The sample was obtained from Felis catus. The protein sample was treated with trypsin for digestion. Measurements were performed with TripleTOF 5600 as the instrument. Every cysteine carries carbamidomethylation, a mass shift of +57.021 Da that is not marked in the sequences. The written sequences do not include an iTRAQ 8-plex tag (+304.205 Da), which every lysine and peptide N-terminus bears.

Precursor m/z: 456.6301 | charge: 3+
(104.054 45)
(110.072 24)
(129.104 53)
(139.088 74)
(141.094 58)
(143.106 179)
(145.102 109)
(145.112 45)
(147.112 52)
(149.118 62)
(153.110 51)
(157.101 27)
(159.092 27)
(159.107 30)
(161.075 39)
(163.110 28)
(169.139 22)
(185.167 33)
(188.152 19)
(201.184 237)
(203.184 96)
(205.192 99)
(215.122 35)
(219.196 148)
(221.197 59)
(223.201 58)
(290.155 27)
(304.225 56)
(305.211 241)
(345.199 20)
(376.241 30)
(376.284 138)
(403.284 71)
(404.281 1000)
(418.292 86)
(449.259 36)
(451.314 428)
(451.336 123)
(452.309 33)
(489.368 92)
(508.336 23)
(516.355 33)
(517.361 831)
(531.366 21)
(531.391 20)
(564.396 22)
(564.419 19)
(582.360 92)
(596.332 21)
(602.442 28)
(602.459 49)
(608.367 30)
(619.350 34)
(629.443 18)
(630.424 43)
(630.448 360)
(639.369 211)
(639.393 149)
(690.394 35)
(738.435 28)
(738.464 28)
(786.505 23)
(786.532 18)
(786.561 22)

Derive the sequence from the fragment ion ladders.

The precursor m/z of 456.6301 at charge 3+ translates to a neutral mass of 1366.868 Da.

With water plus a proton (19.018) as the starting point, the y ladder from the C-terminus reads:
y1 451.314: +432.296 = K(+304.21)
y2 582.360: +131.046 = M
y3 639.369: +57.009 = G
y4 738.435: +99.066 = V
Final y -> MH+: 629.44 = a gap (residues unknown)

Here is the b series, read from the N-terminus and starting from a proton (1.007):
b1 404.281: +403.274 = V with the terminal +304.21
b2 517.361: +113.080 = L/I
b3 630.448: +113.087 = L/I
b 786.532: +156.084 = a gap that may be R, or G + V (this step gives no order)
Final b -> MH+ less water: 563.33 = a gap that may be K(+304.21) + M (this step gives no order)

Answer: the peptide is VLLVGMK, with calculated mass 1366.883 Da. Telling L from I takes more than these masses.

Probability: 99%
Peaks accounted for: 451.314 = y1, 582.360 = y2, 639.369 = y3, 738.435 = y4, 404.281 = b1, 517.361 = b2, 630.448 = b3, 786.532 = b5, 376.284 = a1, 489.368 = a2, 602.459 = a3, 104.054 = M immonium, 305.211 = cleaved tag